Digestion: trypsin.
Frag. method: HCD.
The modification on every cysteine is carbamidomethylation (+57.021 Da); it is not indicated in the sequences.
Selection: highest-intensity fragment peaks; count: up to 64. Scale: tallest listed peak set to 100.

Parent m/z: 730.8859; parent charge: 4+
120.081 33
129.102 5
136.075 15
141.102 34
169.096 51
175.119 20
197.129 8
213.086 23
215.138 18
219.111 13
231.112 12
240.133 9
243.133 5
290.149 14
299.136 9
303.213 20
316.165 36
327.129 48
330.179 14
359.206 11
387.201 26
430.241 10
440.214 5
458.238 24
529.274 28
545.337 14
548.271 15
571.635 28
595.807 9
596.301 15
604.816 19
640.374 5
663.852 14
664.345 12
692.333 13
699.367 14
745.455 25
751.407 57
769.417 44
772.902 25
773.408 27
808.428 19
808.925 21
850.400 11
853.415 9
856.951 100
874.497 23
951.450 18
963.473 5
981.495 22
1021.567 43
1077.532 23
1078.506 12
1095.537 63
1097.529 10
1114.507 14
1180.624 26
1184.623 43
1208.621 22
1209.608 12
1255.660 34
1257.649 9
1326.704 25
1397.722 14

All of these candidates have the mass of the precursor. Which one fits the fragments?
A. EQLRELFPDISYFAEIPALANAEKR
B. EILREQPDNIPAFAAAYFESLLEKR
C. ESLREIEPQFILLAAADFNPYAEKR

The peptide is EILREQPDNIPAFAAAYFESLLEKR (B).

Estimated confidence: very high, 99%
Fragment matches:
y1 +R 175.119
y2 +K 303.213
y4 +LE 545.337
y6 +SL 745.455
y7 +E 874.497
y8 +F 1021.567
y9 +Y 1184.623
y10 +A 1255.660
y11 +A 1326.704
y11 2+ 663.852
y12 +A 1397.722
y12 2+ 699.367
y13 2+ +F 772.902
y14 2+ +A 808.428
y15 2+ +P 856.951
y15 3+ 571.635
b2 +EI 243.133
b6 769.417
b8 +PD 981.495
b9 +N 1095.537
b9 2+ 548.271
b10 +I 1208.621
b10 2+ 604.816
b6-H2O 751.407
b8-H2O 963.473
b9-H2O 1077.532
b9-NH3 1078.506
b10-H2O 2+ 595.807
b10-NH3 2+ 596.301
a2 215.138
a10 1180.624
internal PA-CO 141.102
internal PA 169.096
internal PD 213.086
internal AF 219.111
internal AFA 290.149
internal PAF 316.165
internal PDN 327.129
internal PAFA 387.201
internal PDNI 440.214
internal PAFAA 458.238
internal PAFAAA 529.274
immonium F 120.081
immonium Y 136.075
y13 2+ iso1 773.408
y14 2+ iso1 808.925